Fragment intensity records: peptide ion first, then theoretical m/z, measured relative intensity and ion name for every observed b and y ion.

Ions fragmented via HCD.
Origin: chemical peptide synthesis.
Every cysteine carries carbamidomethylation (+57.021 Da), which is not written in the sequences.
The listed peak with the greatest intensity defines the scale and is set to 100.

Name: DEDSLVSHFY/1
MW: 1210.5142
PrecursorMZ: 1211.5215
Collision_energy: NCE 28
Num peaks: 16
245.077 2 b2
329.150 7 y2
360.104 4 b3
447.136 15 b4
466.208 77 y3
553.241 100 y4
560.220 23 b5
652.309 30 y5
659.288 17 b6
746.320 20 b7
765.393 8 y6
852.425 24 y7
883.379 67 b8
967.452 11 y8
1030.448 96 b9
1096.495 12 y9

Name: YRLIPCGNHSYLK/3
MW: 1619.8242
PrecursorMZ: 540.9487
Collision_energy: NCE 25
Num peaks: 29
147.113 57 y1
260.197 9 y2
273.674 4 b4^2
320.172 5 b2
322.200 9 b5^2
324.179 14 y5^2
381.201 4 y6^2
402.215 7 b6^2
409.711 9 y7^2
423.260 5 y3
433.256 12 b3
487.747 2 b8^2
510.292 21 y4
538.253 84 y9^2
546.340 100 b4
556.277 23 b9^2
594.795 2 y10^2
599.793 39 b10^2
647.351 14 y5
651.337 2 y11^2
681.325 75 b11^2
737.867 96 b12^2
761.394 5 y6
803.423 5 b6
818.416 21 y7
860.445 4 b7
974.488 9 b8
978.446 7 y8
1075.499 12 y9

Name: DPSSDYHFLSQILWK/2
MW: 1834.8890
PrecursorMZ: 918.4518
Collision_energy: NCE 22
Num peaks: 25
147.113 2 y1
333.192 6 y2
446.276 3 y3
502.178 2 b5
559.360 1 y4
665.241 3 b6
667.866 2 y10^2
695.817 2 b12^2
752.359 4 b13^2
768.896 3 y12^2
774.451 3 y6
802.300 4 b7
812.412 8 y13^2
845.399 4 b14^2
860.938 100 y14^2
887.535 3 y7
949.369 3 b8
1034.603 5 y8
1062.453 3 b9
1171.662 4 y9
1277.543 2 b11
1334.726 2 y10
1390.627 3 b12
1503.711 6 b13
1689.791 1 b14

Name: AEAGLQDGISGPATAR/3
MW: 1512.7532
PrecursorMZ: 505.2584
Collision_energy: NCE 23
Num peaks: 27
175.119 2 y1
201.087 51 b2
258.150 43 y5^2
272.124 12 b3
286.661 14 y6^2
329.146 4 b4
330.177 18 y7^2
415.230 2 y9^2
418.241 6 y4
442.230 20 b5
472.743 6 y10^2
515.294 71 y5
536.773 14 y11^2
570.288 10 b6
572.315 47 y6
593.315 6 y12^2
621.826 8 y13^2
657.344 39 y14^2
659.347 100 y7
685.315 6 b7
742.337 63 b8
772.431 4 y8
829.453 4 y9
855.421 31 b9
942.453 6 b10
944.480 4 y10
999.474 6 b11

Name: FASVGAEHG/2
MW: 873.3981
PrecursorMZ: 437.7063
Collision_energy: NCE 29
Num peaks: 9
213.098 50 y2
219.113 62 b2
306.145 16 b3
342.141 13 y3
413.178 6 y4
470.199 72 y5
569.268 21 y6
656.300 100 y7
727.337 29 y8